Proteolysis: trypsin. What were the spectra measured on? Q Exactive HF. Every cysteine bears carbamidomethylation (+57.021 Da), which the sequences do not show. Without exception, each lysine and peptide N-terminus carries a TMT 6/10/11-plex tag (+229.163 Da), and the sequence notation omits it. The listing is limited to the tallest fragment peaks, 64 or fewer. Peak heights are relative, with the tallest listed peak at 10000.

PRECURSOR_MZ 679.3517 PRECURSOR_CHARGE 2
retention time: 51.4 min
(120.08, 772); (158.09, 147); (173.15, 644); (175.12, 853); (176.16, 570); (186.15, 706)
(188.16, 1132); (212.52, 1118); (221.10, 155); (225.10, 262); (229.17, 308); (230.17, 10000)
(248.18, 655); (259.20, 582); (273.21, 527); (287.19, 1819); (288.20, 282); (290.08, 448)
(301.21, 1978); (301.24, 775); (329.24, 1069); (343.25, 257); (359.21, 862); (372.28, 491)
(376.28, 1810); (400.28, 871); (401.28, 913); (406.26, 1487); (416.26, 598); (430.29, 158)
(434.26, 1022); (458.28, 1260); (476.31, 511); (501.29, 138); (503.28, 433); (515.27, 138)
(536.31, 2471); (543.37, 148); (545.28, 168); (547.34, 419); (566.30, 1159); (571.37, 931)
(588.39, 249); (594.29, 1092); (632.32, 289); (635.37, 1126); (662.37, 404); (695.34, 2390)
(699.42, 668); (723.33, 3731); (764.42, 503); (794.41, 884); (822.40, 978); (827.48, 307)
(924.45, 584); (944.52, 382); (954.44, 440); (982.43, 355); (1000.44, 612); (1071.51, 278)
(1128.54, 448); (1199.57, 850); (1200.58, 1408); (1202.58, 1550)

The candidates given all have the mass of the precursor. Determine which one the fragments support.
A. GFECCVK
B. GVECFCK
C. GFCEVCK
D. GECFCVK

Best fit: C

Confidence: 99%
Peak annotations: 120.08 [imm(F)]; 230.17 [tag ion]; 259.20 [a1]; 287.19 [b1]; 376.28 [y1]; 406.26 [a2]; 434.26 [b2]; 536.31 [y2]; 566.30 [a3]; 594.29 [b3]; 635.37 [y3]; 695.34 [a4]; 723.33 [b4]; 764.42 [y4]; 794.41 [a5]; 822.40 [b5]; 924.45 [y5]; 954.44 [a6]; 982.43 [b6]; 1071.51 [y6]